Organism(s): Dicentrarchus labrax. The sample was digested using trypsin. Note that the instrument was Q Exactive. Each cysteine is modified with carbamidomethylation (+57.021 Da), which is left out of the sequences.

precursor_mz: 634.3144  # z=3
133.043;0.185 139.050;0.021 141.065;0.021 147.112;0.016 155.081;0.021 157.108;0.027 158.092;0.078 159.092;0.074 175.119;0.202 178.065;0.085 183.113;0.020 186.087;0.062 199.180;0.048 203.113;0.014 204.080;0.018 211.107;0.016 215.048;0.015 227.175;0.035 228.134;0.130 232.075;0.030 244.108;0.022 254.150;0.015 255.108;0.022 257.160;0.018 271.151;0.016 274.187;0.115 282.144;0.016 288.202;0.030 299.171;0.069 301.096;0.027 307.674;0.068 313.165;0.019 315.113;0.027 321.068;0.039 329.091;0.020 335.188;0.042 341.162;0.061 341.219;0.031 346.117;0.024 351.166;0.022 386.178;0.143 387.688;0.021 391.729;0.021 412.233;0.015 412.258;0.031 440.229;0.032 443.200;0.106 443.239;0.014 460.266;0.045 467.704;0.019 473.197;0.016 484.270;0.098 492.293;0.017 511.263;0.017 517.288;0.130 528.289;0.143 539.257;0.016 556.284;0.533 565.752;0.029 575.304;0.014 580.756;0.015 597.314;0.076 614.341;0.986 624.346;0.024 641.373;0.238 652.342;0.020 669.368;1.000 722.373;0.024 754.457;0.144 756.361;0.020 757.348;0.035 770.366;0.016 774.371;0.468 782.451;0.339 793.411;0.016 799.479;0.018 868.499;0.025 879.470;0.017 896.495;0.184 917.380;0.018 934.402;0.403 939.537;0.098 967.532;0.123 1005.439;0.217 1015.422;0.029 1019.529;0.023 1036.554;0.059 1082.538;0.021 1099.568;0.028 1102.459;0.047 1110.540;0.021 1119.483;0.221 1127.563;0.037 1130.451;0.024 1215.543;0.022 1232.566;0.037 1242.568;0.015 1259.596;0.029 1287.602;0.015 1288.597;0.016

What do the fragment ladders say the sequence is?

The precursor ion at m/z 634.3144 carries charge 3+, so its neutral mass is 1899.921 Da.

y ions read from the C-terminal end; the starting point is water plus a proton (19.018):
y1 175.119: +156.101 = R
y2 274.187: +99.068 = V
y3 460.266: +186.079 = W
y4 517.288: +57.022 = G
y5 614.341: +97.053 = P
y6 774.371: +160.030 = C(+57.02)
y7 934.402: +160.031 = C(+57.02)
y8 1005.439: +71.037 = A
y9 1119.483: +114.044 = N
y10 1232.566: +113.083 = L/I
Last y ion to whole peptide (MH+): 668.36 = an unresolved gap

In the b series, reading runs from the N-terminus and begins at a proton (1.007):
b2 271.151: +270.144 = a gap that could be N + R
b3 386.178: +115.027 = D
b4 443.200: +57.022 = G
b5 556.284: +113.084 = L/I
b6 669.368: +113.084 = L/I
b7 782.451: +113.083 = L/I
b8 896.495: +114.044 = N
b9 967.532: +71.037 = A
b10 1127.563: +160.031 = C(+57.02)
b11 1287.602: +160.039 = C(+57.02)

Partial sequence: (270.144 Da)DGLLLNACCPGWVR. Any L could be I.

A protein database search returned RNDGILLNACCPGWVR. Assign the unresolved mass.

The gap of 270.144 is RN, calculated 270.144.
Its calculated mass is 1899.920 Da, and the precursor gives 1899.921.

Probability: 99%
Ions assigned:
y1: 175.12
y2: 274.19
y3: 460.27
y4: 517.29
y5: 614.34
y5++: 307.67
y6: 774.37
y6++: 387.69
y7: 934.40
y7++: 467.70
y8: 1005.44
y9: 1119.48
y10: 1232.57
b2: 271.15
b3: 386.18
b4: 443.20
b5: 556.28
b6: 669.37
b6++: 335.19
b7: 782.45
b7++: 391.73
b8: 896.50
b9: 967.53
b9++: 484.27
b10: 1127.56
b11: 1287.60
y1-H2O: 157.11
y1-NH3: 158.09
y2-NH3: 257.16
y3-NH3: 443.24
y5-NH3: 597.31
y6-NH3: 757.35
y7-NH3: 917.38
y9-NH3: 1102.46
y10-NH3: 1215.54
b5-NH3: 539.26
b6-NH3: 652.34
b8-NH3: 879.47
b10-NH3: 1110.54
a5: 528.29
a6: 641.37
a7: 754.46
a8: 868.50
a9: 939.54
a10: 1099.57
a11: 1259.60
int PG: 155.08
int NA: 186.09
int IL-CO: 199.18
int AC-CO: 204.08
int IL: 227.18
int LN: 228.13
int AC: 232.08
int GW: 244.11
int LNA: 299.17
int CPG: 315.11
int CC: 321.07
int PGW: 341.16
int LLN: 341.22
int NAC: 346.12
int LLNA: 412.26
int PGWV: 440.23
imm C(cam): 133.04
imm W: 159.09
b11 isotope: 1288.60